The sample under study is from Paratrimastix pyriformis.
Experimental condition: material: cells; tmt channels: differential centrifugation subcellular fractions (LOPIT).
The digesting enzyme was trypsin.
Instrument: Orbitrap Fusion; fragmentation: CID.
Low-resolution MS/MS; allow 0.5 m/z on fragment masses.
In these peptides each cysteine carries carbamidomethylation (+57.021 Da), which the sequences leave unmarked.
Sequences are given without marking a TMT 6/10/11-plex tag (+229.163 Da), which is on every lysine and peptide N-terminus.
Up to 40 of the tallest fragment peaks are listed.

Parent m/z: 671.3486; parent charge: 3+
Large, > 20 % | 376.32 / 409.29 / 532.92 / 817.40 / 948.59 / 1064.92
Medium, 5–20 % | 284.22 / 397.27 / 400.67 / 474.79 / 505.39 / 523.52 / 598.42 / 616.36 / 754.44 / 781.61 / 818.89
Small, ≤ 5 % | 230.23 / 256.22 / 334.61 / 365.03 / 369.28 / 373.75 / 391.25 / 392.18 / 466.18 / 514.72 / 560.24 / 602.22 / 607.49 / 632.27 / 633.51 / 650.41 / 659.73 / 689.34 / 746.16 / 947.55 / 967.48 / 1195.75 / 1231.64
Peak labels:
* 373.75 = b5^2
* 376.32 = y1
* 409.29 = b6^2
* 474.79 = b7^2
* 505.39 = y2
* 523.52 = b8^2
* 532.92 = y6^2
* 598.42 = y7^2
* 607.49 = b9-18^2
* 616.36 = b9^2
* 650.41 = y3-18
* 754.44 = b11^2
* 781.61 = y4
* 817.40 = b6
* 818.89 = b12^2
* 948.59 = b7
* 1064.92 = y6
* 1195.75 = y7
* 1231.64 = b9
Interpretation: SSNNNAMPWIYEK
Confidence: 99%
Calculated monoisotopic mass: 2011.0239 Da
Precursor mass error: +0.0 ppm
Matched intensity: 86%
Backbone bonds with an ion: 7 of 12
Protein: Aminoacyl-histidine dipeptidase (PAPYR_4967, A0ABQ8UIW2)
Protein positions: 379-391
Order taken from the database: S1-N5, I10-Y11